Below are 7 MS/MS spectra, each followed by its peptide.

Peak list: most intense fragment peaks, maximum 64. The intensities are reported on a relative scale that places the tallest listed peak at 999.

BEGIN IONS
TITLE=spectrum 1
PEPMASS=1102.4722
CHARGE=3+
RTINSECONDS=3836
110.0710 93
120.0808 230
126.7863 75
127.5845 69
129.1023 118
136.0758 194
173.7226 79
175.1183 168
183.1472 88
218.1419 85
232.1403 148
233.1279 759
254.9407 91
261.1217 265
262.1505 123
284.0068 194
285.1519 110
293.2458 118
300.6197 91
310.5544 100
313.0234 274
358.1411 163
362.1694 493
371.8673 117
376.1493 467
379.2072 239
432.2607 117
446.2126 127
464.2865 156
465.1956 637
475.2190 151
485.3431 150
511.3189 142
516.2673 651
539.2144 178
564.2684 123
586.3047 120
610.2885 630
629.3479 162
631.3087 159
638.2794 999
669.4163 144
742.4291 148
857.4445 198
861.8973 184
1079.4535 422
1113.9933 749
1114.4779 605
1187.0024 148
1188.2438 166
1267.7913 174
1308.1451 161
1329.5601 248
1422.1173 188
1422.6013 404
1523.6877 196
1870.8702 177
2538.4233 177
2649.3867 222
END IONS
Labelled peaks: 175.1183 y1+ +R, 232.1403 y2+ +G, 379.2072 y3+ +F, 516.2673 y4+ +H, 629.3479 y5+ +L, 742.4291 y6+ +L, 861.8973 y15++, 1113.9933 y19++, 1422.1173 y25++, 261.1217 b2+ +PY, 362.1694 b3+ +T, 1079.4535 b10+, 631.3087 b6-H2O+, 233.1279 a2+, 358.1411 internal PME, 110.0710 immonium H, 120.0808 immonium F, 136.0758 immonium Y
Ranking:
#1 PYTTSVEEGDPMEFSGSDEDFQDLLHFGR (prob. 90%)
Monoisotopic mass: 3304.4143 Da

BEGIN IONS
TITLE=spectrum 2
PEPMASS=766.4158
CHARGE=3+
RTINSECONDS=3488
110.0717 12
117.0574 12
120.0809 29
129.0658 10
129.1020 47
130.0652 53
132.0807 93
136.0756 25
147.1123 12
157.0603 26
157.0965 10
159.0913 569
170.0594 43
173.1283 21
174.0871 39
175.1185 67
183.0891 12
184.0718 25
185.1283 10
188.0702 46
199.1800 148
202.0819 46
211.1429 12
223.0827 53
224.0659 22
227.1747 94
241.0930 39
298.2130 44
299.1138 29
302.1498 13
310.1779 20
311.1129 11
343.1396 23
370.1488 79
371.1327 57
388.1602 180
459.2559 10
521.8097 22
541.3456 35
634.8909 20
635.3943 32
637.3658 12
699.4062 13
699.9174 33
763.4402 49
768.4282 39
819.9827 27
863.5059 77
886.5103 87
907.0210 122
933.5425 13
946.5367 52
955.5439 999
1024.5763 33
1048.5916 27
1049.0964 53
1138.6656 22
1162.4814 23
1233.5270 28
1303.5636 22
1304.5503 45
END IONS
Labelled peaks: 175.1185 y1+ +R, 541.3456 y5+, 886.5103 y8+ +PTF, 521.8097 y9++ +R, 634.8909 y11++ +LL, 699.4062 y12++ +E, 763.4402 y13++ +Q, 819.9827 y14++ +L, 863.5059 y15++ +S, 907.0210 y16++ +S, 955.5439 y17++ +P, 637.3658 y17+++, 1048.5916 y18++ +W, 202.0819 b2+ +NS, 388.1602 b3+ +W, 1138.6656 y10-NH3+, 946.5367 y17-H2O++, 184.0718 b2-H2O+, 370.1488 b3-H2O+, 371.1327 b3-NH3+, 174.0871 a2+, 129.1020 internal GV-CO, 157.0965 internal GV, 199.1800 internal LL-CO, 227.1747 internal LL, 302.1498 internal FPG, 120.0809 immonium F, 159.0913 immonium W, 1049.0964 y18++ isotope
Ranking:
#1 NSWPSSLQELLRPTFPGVIR (prob. 99%)
Monoisotopic mass: 2296.2328 Da

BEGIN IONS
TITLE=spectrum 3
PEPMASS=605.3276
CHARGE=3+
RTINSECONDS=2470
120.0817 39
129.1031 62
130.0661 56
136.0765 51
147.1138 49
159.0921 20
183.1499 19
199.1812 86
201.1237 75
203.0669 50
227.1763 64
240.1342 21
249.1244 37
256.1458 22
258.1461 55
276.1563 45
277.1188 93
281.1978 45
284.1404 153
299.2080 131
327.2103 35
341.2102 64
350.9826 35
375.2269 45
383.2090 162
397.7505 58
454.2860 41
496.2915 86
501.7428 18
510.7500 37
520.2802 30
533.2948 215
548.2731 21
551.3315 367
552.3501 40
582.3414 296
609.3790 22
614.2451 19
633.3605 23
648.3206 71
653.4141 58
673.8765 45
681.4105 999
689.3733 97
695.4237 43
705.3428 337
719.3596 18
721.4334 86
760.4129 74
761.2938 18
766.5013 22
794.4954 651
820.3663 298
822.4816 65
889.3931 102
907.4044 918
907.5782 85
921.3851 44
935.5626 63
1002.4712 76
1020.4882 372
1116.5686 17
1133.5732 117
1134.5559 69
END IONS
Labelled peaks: 147.1138 y1+ +K, 276.1563 y2+ +E, 375.2269 y3+ +V, 533.2948 y5+ +GT, 648.3206 y6+ +D, 705.3428 y7+ +G, 820.3663 y8+ +D, 907.4044 y9+ +S, 1020.4882 y10+ +L, 510.7500 y10++, 1133.5732 y11+ +I, 299.2080 b3+ +KAV, 582.3414 b5+ +PW, 681.4105 b6+ +V, 341.2102 b6++, 794.4954 b7+ +I, 397.7505 b7++, 907.5782 b8+ +L, 129.1031 y1-H2O+, 258.1461 y2-H2O+, 130.0661 y2-NH3++, 889.3931 y9-H2O+, 1002.4712 y10-H2O+, 501.7428 y10-H2O++, 281.1978 b3-H2O+, 653.4141 a6+, 766.5013 a7+, 199.1812 internal IL-CO, 201.1237 internal LS, 203.0669 internal SD, 227.1763 internal IL, 256.1458 internal PW-CO, 284.1404 internal PW, 383.2090 internal VPW, 496.2915 internal PWVI, 609.3790 internal PWVIL, 159.0921 immonium W
Ranking:
#1 KAVPWVILSDGDGTVEK (prob. 99%)
Monoisotopic mass: 1812.9622 Da

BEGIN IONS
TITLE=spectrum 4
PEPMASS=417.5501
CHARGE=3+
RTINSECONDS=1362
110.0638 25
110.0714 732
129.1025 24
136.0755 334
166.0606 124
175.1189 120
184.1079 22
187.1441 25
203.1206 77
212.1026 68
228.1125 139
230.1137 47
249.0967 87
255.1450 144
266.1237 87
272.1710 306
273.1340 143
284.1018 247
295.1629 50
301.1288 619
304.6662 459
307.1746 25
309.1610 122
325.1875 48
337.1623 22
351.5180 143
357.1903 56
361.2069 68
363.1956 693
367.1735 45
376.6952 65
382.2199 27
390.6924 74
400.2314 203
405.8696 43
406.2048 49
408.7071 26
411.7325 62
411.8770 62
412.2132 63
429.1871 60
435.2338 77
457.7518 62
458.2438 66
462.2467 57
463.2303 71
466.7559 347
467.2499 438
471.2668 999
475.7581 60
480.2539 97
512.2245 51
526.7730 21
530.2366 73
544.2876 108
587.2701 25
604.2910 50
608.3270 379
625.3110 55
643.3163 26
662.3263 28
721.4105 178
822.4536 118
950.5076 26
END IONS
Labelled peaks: 175.1189 y1+ +R, 272.1710 y2+ +P, 400.2314 y3+ +Q, 471.2668 y4+ +A, 608.3270 y5+ +H, 304.6662 y5++, 721.4105 y6+ +L, 361.2069 y6++, 822.4536 y7+ +T, 411.7325 y7++, 950.5076 y8+ +Q, 475.7581 y8++, 544.2876 y9++ +H, 363.1956 y9+++, 301.1288 b2+ +YH, 429.1871 b3+ +Q, 530.2366 b4+ +T, 643.3163 b5+ +L, 390.6924 b6++ +H, 255.1450 y2-NH3+, 382.2199 y3-H2O+, 466.7559 y8-H2O++, 467.2499 y8-NH3++, 512.2245 b4-H2O+, 625.3110 b5-H2O+, 273.1340 a2+, 411.8770 precursor-NH3+++, 212.1026 internal QT-H2O, 230.1137 internal QT, 266.1237 internal HQ, 337.1623 internal HAQ, 367.1735 internal HQT, 480.2539 internal HQTL, 110.0714 immonium H, 136.0755 immonium Y, 412.2132 precursor-NH3+++ isotope
Ranking:
#1 YHQTLHAQPR (prob. 99%)
Monoisotopic mass: 1249.6316 Da

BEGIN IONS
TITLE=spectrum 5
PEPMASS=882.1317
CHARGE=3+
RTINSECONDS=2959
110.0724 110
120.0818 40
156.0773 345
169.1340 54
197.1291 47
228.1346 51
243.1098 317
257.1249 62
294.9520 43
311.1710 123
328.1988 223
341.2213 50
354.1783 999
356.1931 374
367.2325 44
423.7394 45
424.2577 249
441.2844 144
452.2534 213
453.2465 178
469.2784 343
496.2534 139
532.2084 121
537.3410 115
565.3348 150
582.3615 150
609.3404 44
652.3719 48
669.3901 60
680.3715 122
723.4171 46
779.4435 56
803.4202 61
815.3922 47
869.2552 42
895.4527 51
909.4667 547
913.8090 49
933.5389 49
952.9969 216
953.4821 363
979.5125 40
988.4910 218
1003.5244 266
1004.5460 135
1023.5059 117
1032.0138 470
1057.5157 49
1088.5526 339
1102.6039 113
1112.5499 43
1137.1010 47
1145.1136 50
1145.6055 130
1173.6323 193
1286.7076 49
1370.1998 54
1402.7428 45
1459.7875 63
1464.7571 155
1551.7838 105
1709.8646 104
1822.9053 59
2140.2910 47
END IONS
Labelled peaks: 156.0773 y1+ +H, 257.1249 y2+ +T, 354.1783 y3+ +P, 453.2465 y4+ +V, 680.3715 y7+ +GAV, 779.4435 y8+ +V, 1003.5244 y10+ +SH, 1102.6039 y11+ +V, 1173.6323 y12+ +A, 1286.7076 y13+ +I, 803.4202 y16++ +FGD, 909.4667 y18++ +PD, 952.9969 y19++ +S, 988.4910 y20++ +A, 1032.0138 y21++ +S, 1088.5526 y22++ +L, 1145.1136 y23++ +L, 243.1098 b3+ +GAN, 356.1931 b4+ +L, 469.2784 b5+ +L, 582.3615 b6+ +L, 669.3901 b7+ +S, 452.2534 b5-NH3+, 565.3348 b6-NH3+, 652.3719 b7-NH3+, 723.4171 b8-NH3+, 1137.1010 b24-H2O++, 328.1988 a4+, 441.2844 a5+, 169.1340 internal VP-CO, 197.1291 internal VP, 228.1346 internal NL, 341.2213 internal NLL, 367.2325 internal AVVP, 532.2084 internal PDFGD, 110.0724 immonium H, 120.0818 immonium F, 1145.6055 y23++ isotope
Ranking:
#1 GANLLLSASPDFGDIAVSHVGAVVPTH (prob. 99%)
Monoisotopic mass: 2643.3657 Da

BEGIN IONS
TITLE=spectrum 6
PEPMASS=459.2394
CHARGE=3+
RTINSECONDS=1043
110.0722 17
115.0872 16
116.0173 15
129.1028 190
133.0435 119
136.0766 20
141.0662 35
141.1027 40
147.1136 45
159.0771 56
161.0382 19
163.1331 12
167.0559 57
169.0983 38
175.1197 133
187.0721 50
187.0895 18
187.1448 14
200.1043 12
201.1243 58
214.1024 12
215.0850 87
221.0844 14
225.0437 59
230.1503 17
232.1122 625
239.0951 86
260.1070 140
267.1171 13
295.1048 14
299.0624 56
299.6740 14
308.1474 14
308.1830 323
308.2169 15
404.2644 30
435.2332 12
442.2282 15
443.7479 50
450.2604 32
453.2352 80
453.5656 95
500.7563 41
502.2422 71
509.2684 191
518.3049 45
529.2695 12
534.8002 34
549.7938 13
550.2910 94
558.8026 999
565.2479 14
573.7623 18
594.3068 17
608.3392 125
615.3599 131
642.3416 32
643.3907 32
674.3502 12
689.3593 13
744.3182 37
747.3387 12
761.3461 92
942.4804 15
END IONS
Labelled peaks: 175.1197 y1+ +R, 404.2644 y3+ +TK, 518.3049 y4+ +N, 615.3599 y5+ +P, 308.1830 y5++, 443.7479 y7++ +RD, 509.2684 y8++ +M, 558.8026 y9++ +V, 608.3392 y10++ +V, 260.1070 b2+ +C(+57.02)V, 761.3461 b6+, 299.6740 y5-NH3++, 435.2332 y7-NH3++, 500.7563 y8-NH3++, 549.7938 y9-H2O++, 550.2910 y9-NH3++, 744.3182 b6-NH3+, 133.0435 a1+, 232.1122 a2+, 453.2352 precursor-H2O+++, 453.5656 precursor-NH3+++, 230.1503 internal TK, 502.2422 internal VMRD
Ranking:
#1 C(+57.02)VVMRDPNTKR (prob. 99%)
Monoisotopic mass: 1374.6860 Da

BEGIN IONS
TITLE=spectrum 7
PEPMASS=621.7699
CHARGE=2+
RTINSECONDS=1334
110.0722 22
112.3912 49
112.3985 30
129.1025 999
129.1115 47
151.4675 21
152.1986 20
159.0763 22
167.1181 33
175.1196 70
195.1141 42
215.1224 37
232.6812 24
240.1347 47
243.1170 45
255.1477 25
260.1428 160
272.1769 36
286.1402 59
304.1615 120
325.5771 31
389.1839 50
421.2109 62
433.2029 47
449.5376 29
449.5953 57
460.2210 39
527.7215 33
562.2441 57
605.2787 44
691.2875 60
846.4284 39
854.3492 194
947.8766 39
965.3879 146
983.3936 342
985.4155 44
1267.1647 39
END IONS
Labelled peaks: 175.1196 y1+ +R, 304.1615 y2+ +E, 433.2029 y3+ +E, 562.2441 y4+ +E, 691.2875 y5+ +E, 854.3492 y6+ +Y, 983.3936 y7+ +E, 260.1428 b2+ +MK, 389.1839 b3+ +E, 965.3879 y7-H2O+, 243.1170 b2-NH3+, 129.1115 immonium R
Ranking:
#1 MKEYEEEER (prob. 99%)
Monoisotopic mass: 1241.5234 Da

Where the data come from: Sample: Homo sapiens. The fragments were produced by HCD.